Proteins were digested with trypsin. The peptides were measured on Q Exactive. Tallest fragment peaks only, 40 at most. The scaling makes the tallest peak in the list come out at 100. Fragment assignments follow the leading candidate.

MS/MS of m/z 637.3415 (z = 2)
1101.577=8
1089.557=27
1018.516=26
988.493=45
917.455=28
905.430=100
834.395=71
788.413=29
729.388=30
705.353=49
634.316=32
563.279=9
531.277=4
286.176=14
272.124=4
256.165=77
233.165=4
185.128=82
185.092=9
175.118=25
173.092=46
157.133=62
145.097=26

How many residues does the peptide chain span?
Length: 13 residues.

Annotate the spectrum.
145.097: int(AT-CO), 157.133: a2, 173.092: int(AT), 175.118: y1, 185.128: b2, 256.165: b3, 272.124: int(AEA), 563.279: y5, 634.316: y6, 705.353: y7, 834.395: y8, 905.430: y9, 1018.516: y10, 1089.557: y11

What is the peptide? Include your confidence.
{"ALALAEAATESAR": "confident, 99%"}

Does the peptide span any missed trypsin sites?
It has none.

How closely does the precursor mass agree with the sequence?
The m/z should be 637.3410 in theory, so the error is +0.8 ppm.